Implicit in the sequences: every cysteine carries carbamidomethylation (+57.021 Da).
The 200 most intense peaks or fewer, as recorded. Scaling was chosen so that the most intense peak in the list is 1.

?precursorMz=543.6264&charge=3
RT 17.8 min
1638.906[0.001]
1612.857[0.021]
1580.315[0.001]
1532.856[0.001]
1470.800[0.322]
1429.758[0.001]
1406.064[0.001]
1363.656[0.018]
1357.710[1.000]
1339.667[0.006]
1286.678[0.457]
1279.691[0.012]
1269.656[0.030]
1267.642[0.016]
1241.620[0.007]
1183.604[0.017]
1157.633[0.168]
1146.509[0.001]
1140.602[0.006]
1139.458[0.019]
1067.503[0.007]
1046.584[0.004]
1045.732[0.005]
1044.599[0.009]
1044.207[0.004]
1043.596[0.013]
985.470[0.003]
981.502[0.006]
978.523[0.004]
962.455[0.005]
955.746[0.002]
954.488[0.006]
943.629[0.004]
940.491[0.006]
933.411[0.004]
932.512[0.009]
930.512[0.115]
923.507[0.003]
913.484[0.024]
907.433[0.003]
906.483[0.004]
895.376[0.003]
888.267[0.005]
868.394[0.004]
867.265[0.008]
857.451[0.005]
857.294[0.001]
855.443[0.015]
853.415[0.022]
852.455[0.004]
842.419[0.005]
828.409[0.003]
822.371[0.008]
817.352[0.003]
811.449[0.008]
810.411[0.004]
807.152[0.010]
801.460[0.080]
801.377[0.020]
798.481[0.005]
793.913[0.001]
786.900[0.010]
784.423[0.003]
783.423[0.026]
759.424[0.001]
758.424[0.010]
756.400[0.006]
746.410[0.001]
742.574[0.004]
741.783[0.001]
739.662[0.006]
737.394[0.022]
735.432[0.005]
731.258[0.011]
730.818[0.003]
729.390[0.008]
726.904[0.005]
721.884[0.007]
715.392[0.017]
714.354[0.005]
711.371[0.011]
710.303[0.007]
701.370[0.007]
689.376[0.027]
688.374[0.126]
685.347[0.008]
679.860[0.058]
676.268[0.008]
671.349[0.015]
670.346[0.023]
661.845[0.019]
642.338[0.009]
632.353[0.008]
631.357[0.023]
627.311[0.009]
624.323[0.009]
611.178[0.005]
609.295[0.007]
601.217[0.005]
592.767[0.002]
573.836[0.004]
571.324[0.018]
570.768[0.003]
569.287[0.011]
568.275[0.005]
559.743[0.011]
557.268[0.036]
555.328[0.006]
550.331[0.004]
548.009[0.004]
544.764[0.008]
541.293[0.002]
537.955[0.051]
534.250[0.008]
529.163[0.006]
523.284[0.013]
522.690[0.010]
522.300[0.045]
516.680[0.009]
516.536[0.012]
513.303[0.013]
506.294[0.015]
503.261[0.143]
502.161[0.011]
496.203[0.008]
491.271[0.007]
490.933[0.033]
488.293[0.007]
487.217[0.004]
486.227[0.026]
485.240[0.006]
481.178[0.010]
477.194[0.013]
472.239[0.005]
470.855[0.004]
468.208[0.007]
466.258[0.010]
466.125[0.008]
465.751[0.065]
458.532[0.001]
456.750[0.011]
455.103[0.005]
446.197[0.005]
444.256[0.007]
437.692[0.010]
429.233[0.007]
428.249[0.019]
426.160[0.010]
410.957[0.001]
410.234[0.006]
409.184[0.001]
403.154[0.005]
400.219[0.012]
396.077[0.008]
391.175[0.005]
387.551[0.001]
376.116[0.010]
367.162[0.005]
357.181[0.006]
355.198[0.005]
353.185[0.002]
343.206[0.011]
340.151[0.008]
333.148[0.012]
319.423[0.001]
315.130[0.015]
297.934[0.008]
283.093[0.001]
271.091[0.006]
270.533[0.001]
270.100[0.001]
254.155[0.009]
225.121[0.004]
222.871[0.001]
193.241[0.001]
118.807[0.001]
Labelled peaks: 254.16 -> b3-18, 315.13 -> int AEN, 343.21 -> b4, 357.18 -> int ENI, 456.75 -> y9-18(2+), 465.75 -> y9(2+), 472.24 -> b5, 486.23 -> y5-17, 503.26 -> y5, 513.30 -> y10-18(2+), 522.30 -> y10(2+), 537.96 -> precursor-17(3+), 568.28 -> b6-18, 631.36 -> y6, 670.35 -> y13-18(2+), 688.37 -> y7, 689.38 -> y7 iso1, 726.90 -> y14-18(2+), 801.46 -> y8, 810.41 -> b8-18, 828.41 -> b8, 913.48 -> y9-17, 930.51 -> y9, 981.50 -> b10-17, 1043.60 -> y10, 1044.60 -> y10 iso1, 1140.60 -> y11-17, 1157.63 -> y11, 1269.66 -> y12-17, 1286.68 -> y12, 1357.71 -> y13, 1470.80 -> y14
Shortlist:
  GTIAENIELGKPGSSR [very strong, 99%]
PTMs: none | Chemical formula: C68H117N21O25 | Mass error: +2.7 ppm | Matched intensity: 72% | Cleavages seen: 10 of 15 | Neutral mass: 1627.857 Da | Peptide ends: one end was not made by the enzyme | Stretches of unproven order: G1-T2, P12-R16

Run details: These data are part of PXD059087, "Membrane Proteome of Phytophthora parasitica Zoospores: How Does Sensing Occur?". Derived from Phytophthora nicotianae. The sample: material: zoospore flagella membrane fraction; time: zoospore stage; medium: V8 liquid medium, then 2% water agar for 7 days, zoospores released in water; extract: membrane-enriched (Mem-PER), SDS-PAGE gel band in-gel tryptic digest. Enzymatic digestion was performed using trypsin. Note that the instrument was timsTOF Pro.